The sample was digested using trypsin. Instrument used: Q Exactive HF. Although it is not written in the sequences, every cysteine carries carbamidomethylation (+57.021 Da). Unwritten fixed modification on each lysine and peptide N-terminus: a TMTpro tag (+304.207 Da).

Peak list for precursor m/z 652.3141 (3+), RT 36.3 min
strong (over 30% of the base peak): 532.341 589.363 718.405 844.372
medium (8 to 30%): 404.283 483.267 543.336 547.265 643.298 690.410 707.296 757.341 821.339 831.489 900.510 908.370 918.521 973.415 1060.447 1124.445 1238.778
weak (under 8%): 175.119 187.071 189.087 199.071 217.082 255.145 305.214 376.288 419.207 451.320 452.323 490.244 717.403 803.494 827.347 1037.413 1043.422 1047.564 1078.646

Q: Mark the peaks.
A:
y1: 175.119
internal GE: 187.071
internal SE-CO: 189.087
internal SE-H2O: 199.071
internal SE: 217.082
y2-NH3: 255.145
cleaved tag: 305.214
a1: 376.288
b1: 404.283
y3: 419.207
y5-CH4SO: 483.267
y4: 490.244
b2: 532.341
y5: 547.265
b3: 589.363
y6-CH4SO: 643.298
a4: 690.410
y6: 707.296
b4: 718.405
y7-CH4SO: 757.341
a5: 803.494
y7: 821.339
b5: 831.489
y8-CH4SO: 844.372
b6-H2O: 900.510
y8: 908.370
b6: 918.521
y9-CH4SO: 973.415
y9: 1037.413
b7: 1047.564
y10-CH4SO: 1060.447
y10: 1124.445

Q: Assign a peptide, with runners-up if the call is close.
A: VQGELSESNCGAM[Oxidation]PR, 0.99

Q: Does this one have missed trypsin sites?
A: None were missed.